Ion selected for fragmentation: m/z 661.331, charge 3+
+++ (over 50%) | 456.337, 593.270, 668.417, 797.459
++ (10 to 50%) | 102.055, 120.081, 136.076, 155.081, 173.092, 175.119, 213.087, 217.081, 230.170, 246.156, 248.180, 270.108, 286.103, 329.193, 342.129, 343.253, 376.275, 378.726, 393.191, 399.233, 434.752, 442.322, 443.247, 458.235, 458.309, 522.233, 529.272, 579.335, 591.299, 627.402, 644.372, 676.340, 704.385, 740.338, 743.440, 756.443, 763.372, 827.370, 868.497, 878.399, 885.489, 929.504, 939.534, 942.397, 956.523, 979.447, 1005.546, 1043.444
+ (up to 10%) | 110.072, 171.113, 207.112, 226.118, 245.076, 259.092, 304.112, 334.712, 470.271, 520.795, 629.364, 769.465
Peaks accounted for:
* 175.119 = y1
* 246.156 = y2
* 393.191 = y3
* 522.233 = y4
* 593.270 = y5
* 740.338 = y6
* 827.370 = y7
* 942.397 = y8
* 1043.444 = y9
* 343.253 = b1
* 456.337 = b2
* 668.417 = b4
* 797.459 = b5
* 868.497 = b6
* 939.534 = b7
* 329.193 = y3-CH4SO
* 458.235 = y4-CH4SO
* 529.272 = y5-CH4SO
* 676.340 = y6-CH4SO
* 763.372 = y7-CH4SO
* 878.399 = y8-CH4SO
* 979.447 = y9-CH4SO
* 769.465 = a5
* 155.081 = AT-H2O internal
* 173.092 = AT internal
* 213.087 = PD internal
* 217.081 = TD internal
* 245.076 = DE internal
* 286.103 = TDS-H2O internal
* 304.112 = TDS internal
* 342.129 = PDE internal
* 102.055 = immonium E
* 120.081 = immonium F
* 230.170 = cleaved tag
Best candidate: (tmt)-LLPDEAATDSFAEM(ox)AR (prob. 0.99)
Modifications: a TMT 6/10/11-plex tag on the N-terminus and oxidation on M14
Monoisotopic mass: 1980.9665 Da
Share of listed intensity explained: 68%
Cleavages seen: 14 of 15
Protein: 4-alpha-glucanotransferase (malQ, A0A6P1ZKN4)
Position in protein: 474-489
Measured neutral mass: 1980.971 Da
Order not shown by the fragments: P3-D4

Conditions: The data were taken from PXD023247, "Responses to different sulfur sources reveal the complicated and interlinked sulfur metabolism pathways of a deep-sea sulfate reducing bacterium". Sample origin: Oceanidesulfovibrio marinus. Conditions of this sample: run type: fraction series; strain: CS1; material: cells. Digestion was done with trypsin. Setup: Q Exactive Plus, HCD.